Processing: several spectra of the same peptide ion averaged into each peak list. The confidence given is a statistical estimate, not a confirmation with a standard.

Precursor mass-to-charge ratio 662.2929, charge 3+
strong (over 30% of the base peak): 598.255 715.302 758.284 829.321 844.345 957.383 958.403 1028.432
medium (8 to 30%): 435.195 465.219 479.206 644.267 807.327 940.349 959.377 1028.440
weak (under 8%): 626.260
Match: GTHNSFAELAQAC[Carbamidomethyl]YMER
Match probability: 0.99
Other candidates: nothing close
Modifications: carbamidomethylation on C13
Chemical formula: C83H125N25O28S2
Monoisotopic mass: 1983.8567 Da
Explained intensity: 74%
Ion assignments: 435.195 is y3, 598.255 is y4, 626.260 is b6-H2O, 644.267 is b6, 715.302 is b7, 758.284 is y5, 829.321 is y6, 844.345 is b8, 940.349 is y7-NH3, 957.383 is y7

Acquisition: Taxonomy: Zea mays. Fragmentation | CID.